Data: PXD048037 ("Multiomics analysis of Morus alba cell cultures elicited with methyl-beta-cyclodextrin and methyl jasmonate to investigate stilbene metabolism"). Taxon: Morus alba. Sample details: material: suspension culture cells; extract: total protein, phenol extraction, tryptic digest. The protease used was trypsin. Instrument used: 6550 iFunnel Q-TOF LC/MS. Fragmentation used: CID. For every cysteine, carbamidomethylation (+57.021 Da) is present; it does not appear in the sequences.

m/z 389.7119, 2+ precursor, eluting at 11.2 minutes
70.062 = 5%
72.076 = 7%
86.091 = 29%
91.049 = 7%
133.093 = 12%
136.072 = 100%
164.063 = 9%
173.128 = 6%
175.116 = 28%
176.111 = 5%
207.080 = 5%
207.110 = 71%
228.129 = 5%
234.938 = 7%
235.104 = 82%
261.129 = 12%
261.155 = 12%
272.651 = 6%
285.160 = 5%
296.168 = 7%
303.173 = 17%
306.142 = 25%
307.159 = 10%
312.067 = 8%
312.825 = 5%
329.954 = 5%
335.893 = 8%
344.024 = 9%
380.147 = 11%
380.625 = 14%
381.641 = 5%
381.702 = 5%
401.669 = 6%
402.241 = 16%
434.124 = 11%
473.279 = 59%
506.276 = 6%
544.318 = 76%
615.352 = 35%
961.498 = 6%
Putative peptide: YAAAVQR
Certainty: 90%
Close rivals: -
PTMs: none
Formula: C34H55N11O10
Theoretical neutral mass: 777.4133 Da
Precursor error: -5.2 ppm
Matched intensity: 67%
Protein: 21 kDa protein (L484_011998, W9RGV6)
Position in protein: 66-72
Residues whose order the peaks leave open: none
Peak assignments:
70.062 = 5% [unknown]
72.076 = 7% [unknown]
86.091 = 29% [unknown]
91.049 = 7% [unknown]
133.093 = 12% [unknown]
136.072 = 100% [imm Y]
164.063 = 9% [unknown]
173.128 = 6% [unknown]
175.116 = 28% [y1+]
176.111 = 5% [unknown]
207.080 = 5% [unknown]
207.110 = 71% [a2+]
228.129 = 5% [unknown]
234.938 = 7% [unknown]
235.104 = 82% [b2+]
261.129 = 12% [unknown]
261.155 = 12% [unknown]
272.651 = 6% [unknown]
285.160 = 5% [unknown]
296.168 = 7% [unknown]
303.173 = 17% [y2+]
306.142 = 25% [b3+]
307.159 = 10% [unknown]
312.067 = 8% [unknown]
312.825 = 5% [unknown]
329.954 = 5% [unknown]
335.893 = 8% [unknown]
344.024 = 9% [unknown]
380.147 = 11% [unknown]
380.625 = 14% [unknown]
381.641 = 5% [unknown]
381.702 = 5% [unknown]
401.669 = 6% [unknown]
402.241 = 16% [y3+]
434.124 = 11% [unknown]
473.279 = 59% [y4+]
506.276 = 6% [unknown]
544.318 = 76% [y5+]
615.352 = 35% [y6+]
961.498 = 6% [unknown]